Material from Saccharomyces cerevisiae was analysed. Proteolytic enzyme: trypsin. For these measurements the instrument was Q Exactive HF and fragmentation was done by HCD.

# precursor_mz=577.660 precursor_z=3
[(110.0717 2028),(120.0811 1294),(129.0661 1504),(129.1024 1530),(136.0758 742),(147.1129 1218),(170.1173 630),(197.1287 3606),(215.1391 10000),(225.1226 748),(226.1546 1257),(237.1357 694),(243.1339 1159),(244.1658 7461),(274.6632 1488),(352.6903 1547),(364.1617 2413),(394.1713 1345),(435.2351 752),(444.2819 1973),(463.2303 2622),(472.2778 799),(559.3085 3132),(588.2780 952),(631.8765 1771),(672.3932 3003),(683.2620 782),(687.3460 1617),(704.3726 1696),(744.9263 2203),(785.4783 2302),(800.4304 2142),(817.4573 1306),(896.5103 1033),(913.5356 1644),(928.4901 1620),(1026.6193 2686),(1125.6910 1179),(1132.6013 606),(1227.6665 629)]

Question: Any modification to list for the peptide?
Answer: No.

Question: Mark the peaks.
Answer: {"110.0717": "immonium H", "129.1024": "y1-H2O", "147.1129": "y1", "215.1391": "a2", "225.1226": "b2-H2O", "226.1546": "y2-H2O", "237.1357": "HV internal", "243.1339": "b2", "244.1658": "y2", "364.1617": "PEH internal", "444.2819": "y4", "463.2303": "PEHV internal", "559.3085": "y5", "588.2780": "b5-H2O", "631.8765": "y11++", "672.3932": "y6", "687.3460": "b6-H2O", "704.3726": "PEHVIQ internal", "744.9263": "y13++", "785.4783": "y7", "800.4304": "b7-H2O", "896.5103": "y8-NH3", "913.5356": "y8", "928.4901": "b8-H2O", "1026.6193": "y9", "1125.6910": "y10"}

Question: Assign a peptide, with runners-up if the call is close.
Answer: EIPEHVIQLLDSLPK
Estimated probability: 0.99
Lower-ranked matches: n/a

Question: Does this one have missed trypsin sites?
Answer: None.

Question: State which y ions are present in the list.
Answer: y1, y2, y4, y5, y6, y7, y8, y9, y10, y11 and y13.